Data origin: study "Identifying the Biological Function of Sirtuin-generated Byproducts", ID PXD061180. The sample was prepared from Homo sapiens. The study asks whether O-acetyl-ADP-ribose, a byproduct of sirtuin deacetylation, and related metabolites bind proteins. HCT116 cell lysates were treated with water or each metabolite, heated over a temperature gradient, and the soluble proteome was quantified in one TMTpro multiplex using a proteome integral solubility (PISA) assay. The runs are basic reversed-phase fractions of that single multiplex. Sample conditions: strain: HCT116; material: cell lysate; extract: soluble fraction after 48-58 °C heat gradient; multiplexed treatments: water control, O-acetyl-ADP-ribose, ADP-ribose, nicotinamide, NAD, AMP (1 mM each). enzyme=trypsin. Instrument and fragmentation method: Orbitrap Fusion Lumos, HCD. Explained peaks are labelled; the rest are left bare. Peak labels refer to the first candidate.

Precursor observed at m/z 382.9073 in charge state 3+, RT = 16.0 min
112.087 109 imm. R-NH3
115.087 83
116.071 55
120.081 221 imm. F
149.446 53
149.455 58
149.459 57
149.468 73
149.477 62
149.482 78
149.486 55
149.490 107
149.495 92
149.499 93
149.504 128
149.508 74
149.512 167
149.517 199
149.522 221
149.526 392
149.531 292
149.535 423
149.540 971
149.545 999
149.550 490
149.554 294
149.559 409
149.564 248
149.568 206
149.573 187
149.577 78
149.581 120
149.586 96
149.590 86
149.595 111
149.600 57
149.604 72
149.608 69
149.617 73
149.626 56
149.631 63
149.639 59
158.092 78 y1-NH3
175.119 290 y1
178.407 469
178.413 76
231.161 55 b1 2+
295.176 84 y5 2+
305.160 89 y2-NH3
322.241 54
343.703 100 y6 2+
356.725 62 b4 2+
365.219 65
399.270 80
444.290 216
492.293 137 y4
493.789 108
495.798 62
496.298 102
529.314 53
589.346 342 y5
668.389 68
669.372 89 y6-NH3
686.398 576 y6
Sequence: (tmtpro)-RPPGLFR (very strong)
Precursor mass error: +0.6 ppm; Bond coverage: 5 of 6; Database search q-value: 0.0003; From protein: G protein-regulated inducer of neurite outgrowth 1 (GPRIN1, Q7Z2K8); Residues: 982-988; Order not shown by the fragments: L5-F6